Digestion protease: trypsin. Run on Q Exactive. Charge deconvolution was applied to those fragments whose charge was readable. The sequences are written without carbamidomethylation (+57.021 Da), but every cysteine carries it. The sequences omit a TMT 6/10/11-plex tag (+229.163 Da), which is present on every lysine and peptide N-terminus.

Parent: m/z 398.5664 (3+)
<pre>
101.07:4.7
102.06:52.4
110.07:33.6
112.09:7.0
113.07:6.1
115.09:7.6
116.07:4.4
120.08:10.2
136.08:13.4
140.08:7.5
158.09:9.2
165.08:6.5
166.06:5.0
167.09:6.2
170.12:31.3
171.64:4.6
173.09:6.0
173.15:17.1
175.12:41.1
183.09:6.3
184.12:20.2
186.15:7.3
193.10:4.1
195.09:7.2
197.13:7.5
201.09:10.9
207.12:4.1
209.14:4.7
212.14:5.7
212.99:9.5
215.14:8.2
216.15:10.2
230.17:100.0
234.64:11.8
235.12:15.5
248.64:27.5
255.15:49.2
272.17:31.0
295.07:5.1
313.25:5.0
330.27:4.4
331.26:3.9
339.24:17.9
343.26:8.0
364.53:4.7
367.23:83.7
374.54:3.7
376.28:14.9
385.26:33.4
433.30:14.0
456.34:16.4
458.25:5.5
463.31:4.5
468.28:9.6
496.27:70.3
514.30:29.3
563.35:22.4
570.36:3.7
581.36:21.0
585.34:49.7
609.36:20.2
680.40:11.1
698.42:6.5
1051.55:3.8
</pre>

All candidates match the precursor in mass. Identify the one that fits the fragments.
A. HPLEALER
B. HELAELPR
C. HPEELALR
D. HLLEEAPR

HELAELPR, choice B. Looking at matched b and y ions, we get 3 for A, 12 for B, 3 for C and 4 for D.

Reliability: 99%
Interpreted peaks:
175.12,y_1+
272.17,y_2+
385.26,y_3+
514.30,y_4+
585.34,y_5+
698.42,y_6+
367.23,b_1+
184.12,b_1++
496.27,b_2+
248.64,b_2++
609.36,b_3+
680.40,b_4+
158.09,y_1-NH3+
255.15,y_2-NH3+
339.24,a_1+
468.28,a_2+
581.36,a_3+
173.09,internal AE-CO
201.09,internal AE
102.06,E immonium
110.07,H immonium
112.09,R-NH3 immonium
230.17,tag ion